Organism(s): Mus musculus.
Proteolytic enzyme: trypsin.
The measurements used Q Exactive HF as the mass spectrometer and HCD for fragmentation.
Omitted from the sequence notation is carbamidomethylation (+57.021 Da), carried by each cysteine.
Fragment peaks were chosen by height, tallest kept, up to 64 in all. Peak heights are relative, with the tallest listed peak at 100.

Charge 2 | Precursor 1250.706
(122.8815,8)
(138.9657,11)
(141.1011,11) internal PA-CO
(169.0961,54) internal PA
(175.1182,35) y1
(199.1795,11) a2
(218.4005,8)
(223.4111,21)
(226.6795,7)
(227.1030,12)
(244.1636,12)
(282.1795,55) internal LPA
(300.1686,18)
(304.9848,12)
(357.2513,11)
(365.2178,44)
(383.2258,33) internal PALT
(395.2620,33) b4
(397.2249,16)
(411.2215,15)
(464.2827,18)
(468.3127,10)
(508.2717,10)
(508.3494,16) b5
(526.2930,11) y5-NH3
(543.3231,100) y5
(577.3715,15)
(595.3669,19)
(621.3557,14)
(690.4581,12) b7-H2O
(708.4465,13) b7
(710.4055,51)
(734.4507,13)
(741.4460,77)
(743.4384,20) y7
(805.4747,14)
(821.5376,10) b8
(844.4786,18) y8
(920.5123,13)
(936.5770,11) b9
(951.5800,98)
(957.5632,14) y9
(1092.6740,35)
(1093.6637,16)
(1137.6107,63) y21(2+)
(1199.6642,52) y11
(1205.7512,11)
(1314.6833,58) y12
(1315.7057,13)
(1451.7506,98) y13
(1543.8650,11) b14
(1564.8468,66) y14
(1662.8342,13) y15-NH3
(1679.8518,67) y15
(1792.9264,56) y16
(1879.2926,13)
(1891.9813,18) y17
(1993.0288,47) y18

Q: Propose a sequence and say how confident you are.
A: LLPALTVLDIHDNQLTSLPSAIR
Confidence: 99%

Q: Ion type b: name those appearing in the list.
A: b4, b5, b7, b8, b9 and b14.

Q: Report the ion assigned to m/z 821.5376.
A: You are looking at b8 at m/z 821.5376, which corresponds to the first 8 residues (LLPALTVL), charge 1+.

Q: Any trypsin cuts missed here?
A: No site was missed.